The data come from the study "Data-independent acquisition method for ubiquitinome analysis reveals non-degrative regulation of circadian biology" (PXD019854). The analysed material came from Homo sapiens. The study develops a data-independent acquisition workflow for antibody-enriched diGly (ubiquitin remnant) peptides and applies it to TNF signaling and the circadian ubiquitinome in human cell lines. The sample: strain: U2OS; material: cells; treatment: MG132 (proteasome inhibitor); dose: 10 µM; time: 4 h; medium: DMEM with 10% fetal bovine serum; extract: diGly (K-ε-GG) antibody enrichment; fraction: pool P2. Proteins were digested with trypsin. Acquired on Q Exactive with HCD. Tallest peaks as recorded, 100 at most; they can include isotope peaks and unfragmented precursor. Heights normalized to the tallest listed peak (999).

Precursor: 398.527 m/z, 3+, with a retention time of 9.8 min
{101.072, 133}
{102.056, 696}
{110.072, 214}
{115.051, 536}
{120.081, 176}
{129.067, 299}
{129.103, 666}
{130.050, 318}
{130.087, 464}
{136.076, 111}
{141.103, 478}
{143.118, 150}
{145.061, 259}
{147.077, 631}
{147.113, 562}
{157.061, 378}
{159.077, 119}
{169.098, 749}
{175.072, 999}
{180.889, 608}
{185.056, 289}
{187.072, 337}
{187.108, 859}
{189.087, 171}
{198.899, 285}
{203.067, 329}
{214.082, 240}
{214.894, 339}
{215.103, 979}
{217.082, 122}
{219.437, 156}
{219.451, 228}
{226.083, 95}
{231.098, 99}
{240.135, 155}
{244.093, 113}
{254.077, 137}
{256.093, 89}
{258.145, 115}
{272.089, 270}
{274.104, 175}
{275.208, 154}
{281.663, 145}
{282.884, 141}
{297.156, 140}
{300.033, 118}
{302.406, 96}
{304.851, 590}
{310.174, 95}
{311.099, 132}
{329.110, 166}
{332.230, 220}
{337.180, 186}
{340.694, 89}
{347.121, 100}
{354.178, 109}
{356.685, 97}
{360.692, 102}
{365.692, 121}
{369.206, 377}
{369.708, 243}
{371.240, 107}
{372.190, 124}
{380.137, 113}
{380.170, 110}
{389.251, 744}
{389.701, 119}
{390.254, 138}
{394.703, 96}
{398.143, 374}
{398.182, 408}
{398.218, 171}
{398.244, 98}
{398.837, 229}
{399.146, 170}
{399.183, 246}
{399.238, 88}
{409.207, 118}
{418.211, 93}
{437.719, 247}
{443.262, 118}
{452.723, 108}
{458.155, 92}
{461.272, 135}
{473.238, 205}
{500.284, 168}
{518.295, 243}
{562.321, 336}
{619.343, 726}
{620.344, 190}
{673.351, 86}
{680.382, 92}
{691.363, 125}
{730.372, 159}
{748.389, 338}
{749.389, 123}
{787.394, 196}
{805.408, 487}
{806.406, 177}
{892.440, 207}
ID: VDSSGETEK(gg)K - 99%
PTMs: a diglycine remnant of ubiquitin on K9
Matched intensity: 36%
Bonds covered: 8 of 9
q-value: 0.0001
Protein match: Probable E3 ubiquitin-protein ligase HERC1 (HERC1, Q15751)
Location: 1879-1888
Stretches of unproven order: V1-D2
Fragment annotation: Imm-E at 102.056, y1-H2O+ at 129.103, y1-NH3+ at 130.087, y1+ at 147.113, a2+ at 187.108, b2+ at 215.103, int(SGE-H2O) at 256.093, int(SGE) at 274.104, y4++ at 310.174, int(DSSG) at 347.121, y5-H2O++ at 365.692, y2-H2O+ at 371.240, y2+ at 389.251, y2+ 13C at 390.254, y7-H2O++ at 437.719, int(TEK(gg)) at 473.238, y3-H2O+ at 500.284, y3+ at 518.295, y4+ at 619.343, y4+ 13C at 620.344, y5-H2O+ at 730.372, y5+ at 748.389, y5+ 13C at 749.389, y6-H2O+ at 787.394, y6+ at 805.408, y6+ 13C at 806.406, y7+ at 892.440